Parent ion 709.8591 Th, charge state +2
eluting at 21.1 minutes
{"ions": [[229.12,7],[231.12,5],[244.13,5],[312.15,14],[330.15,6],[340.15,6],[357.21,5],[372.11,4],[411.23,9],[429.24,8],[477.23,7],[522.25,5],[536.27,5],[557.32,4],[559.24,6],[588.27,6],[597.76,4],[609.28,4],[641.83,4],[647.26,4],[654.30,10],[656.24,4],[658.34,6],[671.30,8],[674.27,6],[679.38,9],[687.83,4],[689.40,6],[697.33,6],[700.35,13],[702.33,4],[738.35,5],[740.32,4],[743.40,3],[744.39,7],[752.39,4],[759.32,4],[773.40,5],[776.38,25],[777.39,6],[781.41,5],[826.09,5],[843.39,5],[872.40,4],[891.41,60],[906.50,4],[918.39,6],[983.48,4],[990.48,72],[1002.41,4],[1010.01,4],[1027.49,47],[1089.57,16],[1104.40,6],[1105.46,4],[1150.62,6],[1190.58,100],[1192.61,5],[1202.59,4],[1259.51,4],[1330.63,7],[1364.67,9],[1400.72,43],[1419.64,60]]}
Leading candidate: DISLVDDSNAEIK
ID confidence: good
Modified residues: none | Monoisotopic mass: 1417.6937 Da | Precursor error: +7.0 ppm | Bonds covered: 4 of 12 | Measured neutral mass: 1417.704 Da | Residues whose order the peaks leave open: D1-I2, S3-L4, D7-K13
Explained peaks: b4-H2O 411.23, b4 429.24, y7 776.38, y8 891.41, y9 990.48, y11 1190.58

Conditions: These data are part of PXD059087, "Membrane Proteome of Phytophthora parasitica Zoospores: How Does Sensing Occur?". The sample analysed here came from Phytophthora nicotianae. The sample: material: zoospore flagella membrane fraction; time: zoospore stage; medium: V8 liquid medium, then 2% water agar for 7 days, zoospores released in water; extract: membrane-enriched (Mem-PER), SDS-PAGE gel band in-gel tryptic digest. Digestion protease: trypsin. Source instrument: timsTOF Pro.